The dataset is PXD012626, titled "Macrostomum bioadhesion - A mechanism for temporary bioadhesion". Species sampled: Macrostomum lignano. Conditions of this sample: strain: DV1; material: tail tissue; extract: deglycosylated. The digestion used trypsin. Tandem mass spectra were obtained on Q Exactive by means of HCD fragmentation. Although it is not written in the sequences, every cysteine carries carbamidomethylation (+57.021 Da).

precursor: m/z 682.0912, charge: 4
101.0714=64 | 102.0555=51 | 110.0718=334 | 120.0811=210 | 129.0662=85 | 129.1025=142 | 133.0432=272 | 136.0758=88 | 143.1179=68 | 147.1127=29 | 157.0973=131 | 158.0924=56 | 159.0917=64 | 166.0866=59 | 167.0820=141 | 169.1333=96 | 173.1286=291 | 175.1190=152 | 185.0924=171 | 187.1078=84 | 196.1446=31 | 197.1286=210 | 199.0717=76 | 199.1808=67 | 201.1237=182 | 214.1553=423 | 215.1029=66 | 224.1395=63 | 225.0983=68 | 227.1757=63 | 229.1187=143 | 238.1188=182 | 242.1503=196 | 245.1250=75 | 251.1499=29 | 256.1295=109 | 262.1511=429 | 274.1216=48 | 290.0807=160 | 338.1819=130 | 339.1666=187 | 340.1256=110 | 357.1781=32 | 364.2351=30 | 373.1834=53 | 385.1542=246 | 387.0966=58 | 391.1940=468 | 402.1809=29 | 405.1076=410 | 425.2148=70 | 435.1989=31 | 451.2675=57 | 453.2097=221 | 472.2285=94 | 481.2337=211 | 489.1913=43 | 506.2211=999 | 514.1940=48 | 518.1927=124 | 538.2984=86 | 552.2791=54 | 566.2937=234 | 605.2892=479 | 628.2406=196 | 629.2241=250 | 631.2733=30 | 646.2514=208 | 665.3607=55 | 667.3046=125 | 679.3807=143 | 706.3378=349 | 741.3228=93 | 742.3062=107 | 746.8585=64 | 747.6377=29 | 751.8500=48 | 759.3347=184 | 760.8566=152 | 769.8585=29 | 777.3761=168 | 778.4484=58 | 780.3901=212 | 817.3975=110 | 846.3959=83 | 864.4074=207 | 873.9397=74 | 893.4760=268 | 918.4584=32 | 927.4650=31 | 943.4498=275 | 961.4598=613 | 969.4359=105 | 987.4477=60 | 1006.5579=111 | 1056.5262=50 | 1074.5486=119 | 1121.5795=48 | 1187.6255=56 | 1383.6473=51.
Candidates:
1. QICEDILDVLDSHLIPSATVDESR (99%)
Modified residues: only the fixed ones
Calculated mass: 2724.3276 Da
Explained intensity: 79%
Measured neutral mass: 2724.336 Da
Peaks accounted for:
ion	m/z
y(4)	506.2211
y(9)	961.4598
y(5)	605.2892
y(3)	391.1940
y(2)	262.1511
a(2)	214.1553
int(CED)	405.1076
y(6)	706.3378
immonium H	110.0718
int(TV-CO)	173.1286
y(9)-H2O	943.4498
immonium C(cam)	133.0432
b(5)-NH3	629.2241
b(3)-NH3	385.1542
int(LDSH)	453.2097
y(9)²⁺	481.2337
b(5)	646.2514
y(8)	864.4074
b(2)	242.1503
b(5)-H2O	628.2406
b(6)	759.3347
int(TV)	201.1237
int(PSA-H2O)	238.1188
int(PS)	185.0924
y(7)	777.3761
int(CE)	290.0807
y(1)	175.1190
b(13)-H2O²⁺	760.8566
int(DI)	229.1187
int(PS-H2O)	167.0820
int(PS-CO)	157.0973
int(SHL)	338.1819
int(ICED)	518.1927
y(10)	1074.5486
int(DSH)	340.1256
b(14)-H2O²⁺	817.3975
int(PSA)	256.1295
b(6)-NH3	742.3062
b(8)-H2O	969.4359
y(9)-H2O²⁺	472.2285
b(6)-H2O	741.3228
int(DV-CO)	187.1078
y(8)-H2O	846.3959
y(2)-NH3	245.1250
b(15)-H2O²⁺	873.9397
int(SH)	225.0983
int(IL-CO)	199.1808
int(DV)	215.1029
a(1)	101.0714
b(2)-H2O	224.1395
int(IL)	227.1757
b(8)	987.4477
int(CED-H2O)	387.0966
int(SHLI)	451.2675
y(1)-NH3	158.0924
y(11)	1187.6255
y(3)-H2O	373.1834
immonium E	102.0555
b(12)-H2O	1383.6473
y(10)-H2O	1056.5262
b(4)-NH3	514.1940
int(IC)	274.1216
y(4)-NH3	489.1913
int(PSAT)	357.1781
y(17)-H2O²⁺	918.4584
y(17)²⁺	927.4650
int(HLI)	364.2351
b(3)	402.1809
b(13)²⁺	769.8585
int(HL)	251.1499